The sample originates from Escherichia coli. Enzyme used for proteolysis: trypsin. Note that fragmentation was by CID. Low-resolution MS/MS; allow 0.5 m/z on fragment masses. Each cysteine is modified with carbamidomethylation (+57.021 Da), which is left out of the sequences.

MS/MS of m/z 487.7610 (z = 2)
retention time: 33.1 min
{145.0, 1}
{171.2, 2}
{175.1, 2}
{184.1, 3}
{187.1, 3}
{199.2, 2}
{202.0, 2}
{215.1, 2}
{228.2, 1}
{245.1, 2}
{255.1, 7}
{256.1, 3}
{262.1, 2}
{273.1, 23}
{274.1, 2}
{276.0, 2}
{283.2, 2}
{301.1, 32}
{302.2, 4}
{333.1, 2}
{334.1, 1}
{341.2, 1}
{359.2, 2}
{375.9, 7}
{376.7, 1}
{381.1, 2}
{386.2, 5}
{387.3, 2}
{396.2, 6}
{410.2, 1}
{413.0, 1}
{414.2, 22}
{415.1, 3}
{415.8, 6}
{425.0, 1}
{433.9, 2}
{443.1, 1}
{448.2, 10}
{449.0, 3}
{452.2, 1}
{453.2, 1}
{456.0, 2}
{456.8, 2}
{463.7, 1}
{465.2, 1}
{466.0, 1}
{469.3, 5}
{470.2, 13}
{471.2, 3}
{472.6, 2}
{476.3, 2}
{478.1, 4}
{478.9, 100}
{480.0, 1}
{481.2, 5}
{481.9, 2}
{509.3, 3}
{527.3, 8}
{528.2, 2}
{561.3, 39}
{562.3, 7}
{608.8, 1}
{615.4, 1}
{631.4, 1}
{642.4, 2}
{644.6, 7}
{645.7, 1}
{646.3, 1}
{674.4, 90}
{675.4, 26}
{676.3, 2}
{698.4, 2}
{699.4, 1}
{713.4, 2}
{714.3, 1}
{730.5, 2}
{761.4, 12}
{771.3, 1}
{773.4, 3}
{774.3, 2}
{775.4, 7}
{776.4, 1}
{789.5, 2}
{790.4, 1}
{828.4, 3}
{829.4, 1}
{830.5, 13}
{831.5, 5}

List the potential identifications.
- GSGVIIDADK | firm

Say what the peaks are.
{"b3-H2O": 184.1, "y2": 262.1, "a4": 273.1, "b4-H2O": 283.2, "b4": 301.1, "a5": 386.2, "b5-H2O": 396.2, "b5": 414.2, "b5 13C": 415.1, "y8^2": 415.8, "y4": 448.2, "y4 13C": 449.0, "parent-H2O^2": 478.9, "b6-H2O": 509.3, "b6": 527.3, "b6 13C": 528.2, "y5": 561.3, "y5 13C": 562.3, "b7": 642.4, "y6": 674.4, "y6 13C": 675.4, "b8": 713.4, "y7": 773.4, "b9": 828.4, "b9 13C": 829.4, "y8": 830.5, "y8 13C": 831.5}

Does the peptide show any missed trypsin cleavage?
It has none.

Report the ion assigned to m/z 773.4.
m/z 773.4 corresponds to y7, i.e. the last 7 residues (VIIDADK), charge 1+.

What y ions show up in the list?
y2, y4, y5, y6, y7 and y8.

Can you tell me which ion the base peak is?
It is parent-H2O^2 at m/z 478.9: the whole peptide after loss of water.